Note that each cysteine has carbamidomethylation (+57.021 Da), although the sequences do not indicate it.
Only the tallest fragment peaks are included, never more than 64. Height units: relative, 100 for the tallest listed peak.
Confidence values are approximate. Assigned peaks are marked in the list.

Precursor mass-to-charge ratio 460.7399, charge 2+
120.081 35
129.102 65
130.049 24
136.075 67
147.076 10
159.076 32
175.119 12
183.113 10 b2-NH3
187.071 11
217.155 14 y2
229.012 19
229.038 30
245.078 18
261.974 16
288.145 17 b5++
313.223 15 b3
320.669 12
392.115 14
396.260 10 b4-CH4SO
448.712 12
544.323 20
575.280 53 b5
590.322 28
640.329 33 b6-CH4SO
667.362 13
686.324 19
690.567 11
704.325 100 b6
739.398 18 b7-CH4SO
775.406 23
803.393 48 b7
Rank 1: KALM[Oxidation]DEVV
How sure: 0.99
Alternative assignments: none
Formula: C39H69N9O14S
Monoisotopic mass: 919.4685 Da
Bond coverage: 4 of 7
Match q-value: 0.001
Source protein: Phosphoglycerate kinase 1 (PGK1, P00558)
Residues: 353-360
Taxon: Homo sapiens
Observed mass: 919.465 Da
Residues the ladder does not order: K1-L3, M4-D5

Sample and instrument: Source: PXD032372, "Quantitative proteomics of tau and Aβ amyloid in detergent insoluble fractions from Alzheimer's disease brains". Sampled organism(s): Homo sapiens. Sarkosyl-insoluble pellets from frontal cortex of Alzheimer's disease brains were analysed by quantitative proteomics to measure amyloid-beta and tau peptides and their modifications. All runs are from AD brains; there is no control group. Recorded for this sample: material: frontal cortex; clinical group: Alzheimer's disease. Digested with Lys-N. Data were collected with HCD fragmentation on Orbitrap Eclipse.